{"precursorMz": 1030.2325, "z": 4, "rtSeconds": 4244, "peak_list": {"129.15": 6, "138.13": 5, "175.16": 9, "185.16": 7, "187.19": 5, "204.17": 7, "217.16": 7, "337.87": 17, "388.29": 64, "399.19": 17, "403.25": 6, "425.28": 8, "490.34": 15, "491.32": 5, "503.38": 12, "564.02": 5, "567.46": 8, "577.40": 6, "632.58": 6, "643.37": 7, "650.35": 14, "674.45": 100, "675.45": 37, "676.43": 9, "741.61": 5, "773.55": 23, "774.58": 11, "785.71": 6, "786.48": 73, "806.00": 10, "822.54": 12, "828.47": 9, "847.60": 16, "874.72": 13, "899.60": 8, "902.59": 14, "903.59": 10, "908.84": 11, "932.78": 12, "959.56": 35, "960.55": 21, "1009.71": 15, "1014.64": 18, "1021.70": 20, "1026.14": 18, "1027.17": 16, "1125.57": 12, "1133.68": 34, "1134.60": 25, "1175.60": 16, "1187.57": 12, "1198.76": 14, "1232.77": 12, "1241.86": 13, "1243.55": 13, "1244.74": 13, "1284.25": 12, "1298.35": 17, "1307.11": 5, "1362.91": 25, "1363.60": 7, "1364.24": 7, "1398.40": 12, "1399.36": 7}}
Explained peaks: {"175.16": "y(1)", "490.34": "y(4)", "577.40": "y(5)", "674.45": "y(6)", "337.87": "y(6)^2+", "773.55": "y(7)", "902.59": "y(8)", "959.56": "y(9)", "1175.60": "y(11)", "425.28": "b(4)", "650.35": "b(6)", "1243.55": "b(12)", "1241.86": "b(24)^2+", "828.47": "b(24)^3+", "1298.35": "b(25)^2+", "1362.91": "b(26)^2+", "908.84": "b(26)^3+", "1398.40": "b(27)^2+", "932.78": "b(27)^3+", "1232.77": "b(24)-H2O^2+", "491.32": "y(4) 13C", "675.45": "y(6) 13C", "774.58": "y(7) 13C", "903.59": "y(8) 13C", "960.55": "y(9) 13C", "1244.74": "b(12) 13C"}
Assignment: LSHSPQPPNLGDPVEHLSETSGDSLEAM[+15.9949]SEGEVPSPFAR picked at isotope +1
Probability: 75%
Alternative assignments: LSHSPQPPN[+0.9840]LGDPVEHLSETSGDSLEAM[+15.9949]SEGEVPSPFAR - 10%; none of these - 15%
The 1 Da shift has two readings: isotope or deamidation.

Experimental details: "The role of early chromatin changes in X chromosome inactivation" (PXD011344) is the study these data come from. The specimen is from Mus musculus. Sample conditions: strain: TX1072 female embryonic stem cell line or derived clone; material: embryonic stem cell nuclear extract; extract: anti-FLAG immunoprecipitation, on-bead digest. Protease used: trypsin. The instrument was Orbitrap Fusion, and the fragmentation method was HCD. Fragments were measured at unit resolution, so match them within 0.5 m/z.